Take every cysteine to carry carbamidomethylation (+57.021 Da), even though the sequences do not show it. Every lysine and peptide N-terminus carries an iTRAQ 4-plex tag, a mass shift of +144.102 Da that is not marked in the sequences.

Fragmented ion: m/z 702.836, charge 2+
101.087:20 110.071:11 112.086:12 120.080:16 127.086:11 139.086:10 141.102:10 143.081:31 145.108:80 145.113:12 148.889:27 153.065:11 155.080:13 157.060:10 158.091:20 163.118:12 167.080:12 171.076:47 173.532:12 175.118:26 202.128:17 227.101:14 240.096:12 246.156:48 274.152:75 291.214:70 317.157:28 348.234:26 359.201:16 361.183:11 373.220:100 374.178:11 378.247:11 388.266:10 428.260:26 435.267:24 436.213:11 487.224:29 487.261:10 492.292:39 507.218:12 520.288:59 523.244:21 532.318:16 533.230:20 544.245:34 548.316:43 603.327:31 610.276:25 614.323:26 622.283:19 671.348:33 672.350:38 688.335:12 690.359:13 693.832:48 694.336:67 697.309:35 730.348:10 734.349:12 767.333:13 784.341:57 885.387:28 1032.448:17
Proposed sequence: EVFTSSSSSSSR - 99%
Calculated mass: 1403.6650 Da | Intensity explained: 49% | Bond coverage: 9 of 11 | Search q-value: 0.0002 | Order not fixed by the main ion series: none
Annotation: {"immonium R-NH3": 112.086, "immonium F": 120.080, "whole tag": 145.108, "y1-NH3": 158.091, "y1": 175.118, "a1": 246.156, "b1": 274.152, "b2": 373.220, "y4": 436.213, "a3": 492.292, "b3": 520.288, "y5": 523.244, "b4-H2O": 603.327, "y6": 610.276, "b5-H2O": 690.359, "p-H2O++": 693.832, "p-H2O++ isotope": 694.336, "y7": 697.309, "y8": 784.341, "y9": 885.387, "y10": 1032.448}

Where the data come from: Species of origin: Homo sapiens. Conditions of this sample: material: brain vessel tissue; groups in itraq mix: control and three intracranial aneurysm subgroups (pooled). Protein cleavage by trypsin. Peptides were fragmented with HCD and the spectra were recorded on LTQ Orbitrap.